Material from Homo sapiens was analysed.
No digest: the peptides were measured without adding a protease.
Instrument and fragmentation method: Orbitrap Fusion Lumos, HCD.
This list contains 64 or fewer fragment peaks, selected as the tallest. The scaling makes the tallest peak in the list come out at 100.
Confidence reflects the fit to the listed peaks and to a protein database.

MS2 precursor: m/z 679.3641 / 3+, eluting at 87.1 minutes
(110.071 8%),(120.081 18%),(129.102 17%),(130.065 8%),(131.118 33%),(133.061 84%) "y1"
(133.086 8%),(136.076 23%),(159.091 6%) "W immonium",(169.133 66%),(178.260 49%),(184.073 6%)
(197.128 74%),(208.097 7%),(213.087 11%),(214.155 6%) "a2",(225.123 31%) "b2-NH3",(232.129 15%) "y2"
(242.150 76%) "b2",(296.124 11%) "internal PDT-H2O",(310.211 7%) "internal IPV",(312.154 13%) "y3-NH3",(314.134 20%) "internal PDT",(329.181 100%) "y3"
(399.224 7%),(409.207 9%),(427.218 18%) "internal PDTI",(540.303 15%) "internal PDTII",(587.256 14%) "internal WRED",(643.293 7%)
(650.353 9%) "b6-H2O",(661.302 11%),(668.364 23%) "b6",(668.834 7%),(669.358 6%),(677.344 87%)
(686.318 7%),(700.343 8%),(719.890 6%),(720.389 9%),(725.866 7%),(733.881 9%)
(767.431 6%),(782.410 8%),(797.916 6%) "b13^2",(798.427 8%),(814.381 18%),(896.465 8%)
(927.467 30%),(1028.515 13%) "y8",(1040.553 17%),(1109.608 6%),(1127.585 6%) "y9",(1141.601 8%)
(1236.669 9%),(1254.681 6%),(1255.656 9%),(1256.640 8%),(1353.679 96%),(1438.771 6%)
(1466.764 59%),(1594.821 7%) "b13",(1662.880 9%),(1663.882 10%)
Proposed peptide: IQPDTIIQVWREDIPVN (99%)
Elemental formula: C92H146N24O28
Theoretical neutral mass: 2035.0738 Da
Mass error: -1.7 ppm
Intensity explained: 37%
Backbone bonds with an ion: 8 of 16
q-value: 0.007
Organism: Homo sapiens